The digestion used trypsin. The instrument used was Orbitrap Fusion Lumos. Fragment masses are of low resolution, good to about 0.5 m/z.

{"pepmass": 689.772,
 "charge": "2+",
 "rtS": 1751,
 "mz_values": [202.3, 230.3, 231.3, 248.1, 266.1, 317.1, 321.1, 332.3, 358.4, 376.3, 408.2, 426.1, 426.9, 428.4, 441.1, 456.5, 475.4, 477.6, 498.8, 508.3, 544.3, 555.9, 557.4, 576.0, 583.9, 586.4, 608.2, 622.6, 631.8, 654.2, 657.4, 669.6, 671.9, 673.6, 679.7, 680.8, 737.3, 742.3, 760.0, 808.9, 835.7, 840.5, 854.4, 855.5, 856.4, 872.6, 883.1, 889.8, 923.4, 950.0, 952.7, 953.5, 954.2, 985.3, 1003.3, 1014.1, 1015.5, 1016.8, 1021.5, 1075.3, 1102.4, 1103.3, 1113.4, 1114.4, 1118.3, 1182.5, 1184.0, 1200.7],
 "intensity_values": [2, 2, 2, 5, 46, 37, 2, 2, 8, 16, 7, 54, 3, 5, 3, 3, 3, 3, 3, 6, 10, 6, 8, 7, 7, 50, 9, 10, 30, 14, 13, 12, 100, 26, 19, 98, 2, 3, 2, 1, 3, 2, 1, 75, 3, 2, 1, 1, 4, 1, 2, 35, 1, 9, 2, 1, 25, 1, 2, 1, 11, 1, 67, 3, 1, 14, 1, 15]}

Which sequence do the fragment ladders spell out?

Neutral precursor mass: 1377.529 Da, from m/z 689.772 at charge 2+.

From the C-terminus, the y series, with water plus one proton (19.018) as its origin:
y2 266.1: +247.1 = maybe C(+57.02) + S; order not shown
y3 426.1: +160.0 = C(+57.02)
y(n) 1021.5: +595.4 = an open gap
From: last y ion; to: whole peptide (MH+); difference: 357.0 = Q with the terminal +229.16

b series from the N-terminal end, starting value H+ (1.007):
b1 358.4: +357.4 = Q with the terminal +229.16
b2 544.3: +185.9 = W
b(n) 953.5: +409.2 = an open gap
b(n) 1113.4: +159.9 = C(+57.02)
b(n) 1200.7: +87.3 = S
Beyond the last b ion, up to the whole peptide (MH+, less water): 159.8 = C(+57.02)

What the steps support is [TMT6plex]-QW[409.2 Da]C[Carbamidomethyl]SC[Carbamidomethyl]; they leave the rest open.

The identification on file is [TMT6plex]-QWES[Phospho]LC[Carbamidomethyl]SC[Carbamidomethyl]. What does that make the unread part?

- ES[Phospho]L: calculated 409.125, observed 409.2
Whole peptide: calculated 1377.530 Da, measured 1377.529.

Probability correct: 0.99
Ion assignments: 248.1: y2-H2O+, 266.1: y2+, 358.4: b1+, 408.2: y3-H2O+, 426.1: y3+, 426.9: y3+ 13C, 544.3: b2+, 608.2: y5-H3PO4+, 680.8: p-H2O++, 737.3: y6-H3PO4+, 742.3: b4-H3PO4+, 855.5: b5-H3PO4+, 856.4: b5-H3PO4+ 13C, 923.4: y7-H3PO4+, 953.5: b5+, 1015.5: b6-H3PO4+, 1021.5: y7+, 1113.4: b6+, 1114.4: b6+ 13C, 1182.5: b7-H2O+, 1200.7: b7+